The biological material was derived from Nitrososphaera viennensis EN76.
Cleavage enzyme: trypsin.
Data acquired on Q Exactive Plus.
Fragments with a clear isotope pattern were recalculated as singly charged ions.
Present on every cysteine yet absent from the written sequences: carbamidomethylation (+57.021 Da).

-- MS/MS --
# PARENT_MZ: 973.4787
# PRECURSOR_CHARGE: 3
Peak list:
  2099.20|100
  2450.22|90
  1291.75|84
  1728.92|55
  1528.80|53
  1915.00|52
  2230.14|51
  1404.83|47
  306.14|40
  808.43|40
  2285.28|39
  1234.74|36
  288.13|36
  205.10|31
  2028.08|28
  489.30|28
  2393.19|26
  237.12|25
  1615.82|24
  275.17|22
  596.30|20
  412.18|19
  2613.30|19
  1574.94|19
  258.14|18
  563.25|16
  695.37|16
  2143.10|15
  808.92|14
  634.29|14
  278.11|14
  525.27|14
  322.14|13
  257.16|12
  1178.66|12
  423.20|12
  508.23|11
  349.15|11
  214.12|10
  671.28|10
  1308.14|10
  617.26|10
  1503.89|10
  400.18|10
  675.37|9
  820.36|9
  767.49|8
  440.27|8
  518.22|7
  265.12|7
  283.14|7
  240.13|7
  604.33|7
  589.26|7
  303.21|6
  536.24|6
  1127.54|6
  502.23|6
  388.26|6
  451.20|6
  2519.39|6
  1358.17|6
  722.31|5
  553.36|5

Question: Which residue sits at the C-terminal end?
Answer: The residue is lysine (K).

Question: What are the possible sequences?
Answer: GFTYGYSDLWLSPETRQEIADTIQK (0.99)

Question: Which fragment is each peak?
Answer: y21 = 2450.22; y15 = 1728.92; y13 = 1528.80; y16 = 1915.00; y19 = 2230.14; b3 = 306.14; y14(2+) = 808.43; b3-H2O = 288.13; b2 = 205.10; y17 = 2028.08; y4 = 489.30; y20 = 2393.19; TY-CO internal = 237.12; y14 = 1615.82; y2 = 275.17; y22 = 2613.30; y2-NH3 = 258.14; y18 = 2143.10; TYG internal = 322.14; y2-H2O = 257.16; b6-H2O = 671.28; y6 = 675.37; TY internal = 265.12; y5 = 604.33; SDLW internal = 502.23; y3 = 388.26; b4-H2O = 451.20

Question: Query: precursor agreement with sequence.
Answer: That is an error of +0.3 ppm, since the calculated m/z is 973.4784.

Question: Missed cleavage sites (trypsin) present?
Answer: 1, on the C-terminal side of R16.

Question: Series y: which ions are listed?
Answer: y2, y3, y4, y5, y6, y13, y14, y15, y16, y17, y18, y19, y20, y21 and y22.

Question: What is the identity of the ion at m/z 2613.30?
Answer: mz=2613.30; ion=y22; description=the last 22 residues (YGYSDLWLSPETRQEIADTIQK), charge 1+